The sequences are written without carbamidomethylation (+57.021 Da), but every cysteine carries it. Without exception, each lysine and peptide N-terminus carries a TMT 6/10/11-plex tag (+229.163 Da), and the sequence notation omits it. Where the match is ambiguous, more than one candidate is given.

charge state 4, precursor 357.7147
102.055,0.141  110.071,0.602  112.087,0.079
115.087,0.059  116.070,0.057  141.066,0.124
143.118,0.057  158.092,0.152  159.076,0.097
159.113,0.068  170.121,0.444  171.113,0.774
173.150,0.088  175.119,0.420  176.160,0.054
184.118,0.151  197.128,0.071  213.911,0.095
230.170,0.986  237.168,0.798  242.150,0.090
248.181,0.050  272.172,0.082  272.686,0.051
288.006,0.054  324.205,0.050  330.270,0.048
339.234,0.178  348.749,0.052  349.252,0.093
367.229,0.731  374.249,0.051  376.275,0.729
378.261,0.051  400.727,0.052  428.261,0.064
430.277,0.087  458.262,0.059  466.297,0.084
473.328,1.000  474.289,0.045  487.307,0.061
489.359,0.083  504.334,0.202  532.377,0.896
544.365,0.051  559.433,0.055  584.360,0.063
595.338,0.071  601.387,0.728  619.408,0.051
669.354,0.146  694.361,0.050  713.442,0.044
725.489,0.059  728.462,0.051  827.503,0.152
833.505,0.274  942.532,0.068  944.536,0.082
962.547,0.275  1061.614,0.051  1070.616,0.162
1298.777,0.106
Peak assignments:
175.12 → y1
532.38 → y2
324.21 → y3^2
833.51 → y5
962.55 → y6
1061.61 → y7
367.23 → b1
184.12 → b1^2
466.30 → b2
595.34 → b3
158.09 → y1-17
728.46 → y4-18
944.54 → y6-18
339.23 → a1
102.06 → immonium E
110.07 → immonium H
112.09 → immonium R-17
230.17 → tag ion
Matches:
* HVESVDKR: 0.99
Modifications: only the fixed ones | Formula: C56[13C]8H108N16[15N]2O18 | Theoretical neutral mass: 1426.8298 Da | Precursor error: -0.1 ppm | Share of listed intensity explained: 41% | Protein: Protein scribble homolog (SCRIB, Q14160) | Location: 13-20 | Neutral mass: 1426.830 Da

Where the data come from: The sample was prepared from Homo sapiens. Enzyme used for proteolysis: trypsin. The spectra were recorded on Q Exactive HF-X. Multiply charged fragments may be listed at their singly charged m/z, since the data were charge-deconvoluted.